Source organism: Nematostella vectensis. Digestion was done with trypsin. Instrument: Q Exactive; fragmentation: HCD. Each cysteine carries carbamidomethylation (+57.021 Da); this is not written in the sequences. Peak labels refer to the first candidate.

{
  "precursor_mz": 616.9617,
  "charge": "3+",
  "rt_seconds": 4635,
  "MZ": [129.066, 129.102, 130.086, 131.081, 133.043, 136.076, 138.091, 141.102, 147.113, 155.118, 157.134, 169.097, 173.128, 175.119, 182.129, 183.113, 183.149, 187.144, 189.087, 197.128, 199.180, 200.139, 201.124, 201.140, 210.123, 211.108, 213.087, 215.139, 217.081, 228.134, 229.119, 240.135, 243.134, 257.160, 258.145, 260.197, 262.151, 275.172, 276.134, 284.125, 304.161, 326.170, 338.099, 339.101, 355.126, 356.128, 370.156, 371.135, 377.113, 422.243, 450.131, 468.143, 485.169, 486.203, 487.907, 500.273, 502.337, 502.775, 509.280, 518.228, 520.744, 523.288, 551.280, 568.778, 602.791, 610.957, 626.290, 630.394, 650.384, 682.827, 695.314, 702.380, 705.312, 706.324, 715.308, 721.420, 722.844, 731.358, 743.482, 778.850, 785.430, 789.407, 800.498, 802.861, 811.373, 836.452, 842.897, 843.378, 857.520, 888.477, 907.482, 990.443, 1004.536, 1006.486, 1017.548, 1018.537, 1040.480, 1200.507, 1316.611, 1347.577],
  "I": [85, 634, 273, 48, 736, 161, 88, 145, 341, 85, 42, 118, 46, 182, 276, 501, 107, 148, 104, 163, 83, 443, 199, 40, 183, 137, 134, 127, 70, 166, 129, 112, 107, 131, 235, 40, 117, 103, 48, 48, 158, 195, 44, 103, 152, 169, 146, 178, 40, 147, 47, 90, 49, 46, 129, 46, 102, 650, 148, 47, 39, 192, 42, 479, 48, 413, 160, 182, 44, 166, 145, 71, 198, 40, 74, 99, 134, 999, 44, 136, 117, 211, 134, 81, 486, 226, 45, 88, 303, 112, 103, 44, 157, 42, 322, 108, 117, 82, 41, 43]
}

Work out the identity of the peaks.
147.113: y1 +K
275.172: y2 +Q
138.091: y2^2
422.243: y3 +F
551.280: y4 +E
568.778: y8^2
626.290: y9^2 +D
682.827: y10^2 +L
731.358: y11^2 +P
487.907: y11^3
811.373: y12^2 +C
228.134: b2 +QV
129.102: y1-H2O
130.086: y1-NH3
257.160: y2-H2O
258.145: y2-NH3
722.844: y11-NH3^2
802.861: y12-NH3^2
210.123: b2-H2O
211.108: b2-NH3
370.156: b3-H2O
371.135: b3-NH3
695.314: b6-H2O
705.312: b11-H2O^2
778.850: b12-H2O^2
843.378: b13-NH3^2
200.139: a2
610.957: parent-H2O^3
326.170: int. PLD
486.203: int. CPLD
133.043: Imm-C(cam)
201.140: a2 isotope

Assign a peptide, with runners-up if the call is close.
- QVCPLDNREWEFQK (99%)